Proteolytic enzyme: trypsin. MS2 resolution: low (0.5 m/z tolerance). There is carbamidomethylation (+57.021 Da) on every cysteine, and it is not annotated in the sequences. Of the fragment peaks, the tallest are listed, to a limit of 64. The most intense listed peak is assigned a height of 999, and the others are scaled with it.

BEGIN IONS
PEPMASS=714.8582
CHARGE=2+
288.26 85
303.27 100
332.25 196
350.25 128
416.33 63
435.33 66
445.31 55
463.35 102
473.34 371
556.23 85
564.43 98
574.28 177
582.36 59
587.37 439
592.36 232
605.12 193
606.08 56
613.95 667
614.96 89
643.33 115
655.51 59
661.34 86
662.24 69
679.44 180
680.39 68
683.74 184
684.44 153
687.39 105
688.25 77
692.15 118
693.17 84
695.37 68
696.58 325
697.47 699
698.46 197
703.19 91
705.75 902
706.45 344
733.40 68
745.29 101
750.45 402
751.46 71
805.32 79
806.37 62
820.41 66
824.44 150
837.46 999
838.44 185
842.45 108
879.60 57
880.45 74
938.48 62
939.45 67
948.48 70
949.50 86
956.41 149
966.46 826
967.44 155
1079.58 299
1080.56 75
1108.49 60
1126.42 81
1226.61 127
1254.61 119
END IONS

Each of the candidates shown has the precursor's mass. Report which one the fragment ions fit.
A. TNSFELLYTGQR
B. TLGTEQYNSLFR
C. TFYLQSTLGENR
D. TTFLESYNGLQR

Result: D, TTFLESYNGLQR. Matched b and y ions per candidate: 5 for A, 2 for B, 1 for C and 18 for D.

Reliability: 0.99
Peak labels:
837.46,y7
705.75,precursor-18^2
966.46,y8
613.95,y10^2
587.37,y5
750.45,y6
473.34,y4
1079.58,y9
592.36,b5
332.25,b3-18
838.44,y7 iso1
679.44,b6
574.28,b5-18
967.44,y8 iso1
824.44,b7-18
956.41,b8
350.25,b3
1226.61,y10
1254.61,b11
842.45,b7
463.35,b4
303.27,y2
564.43,a5
949.50,y8-17
661.34,b6-18
1080.56,y9 iso1
751.46,y6 iso1
948.48,y8-18
733.40,y6-17
680.39,b6 iso1
939.45,b8-17
435.33,a4
820.41,y7-17
416.33,y3
938.48,b8-18
1108.49,b10-18
655.51,y11-18^2
445.31,b4-18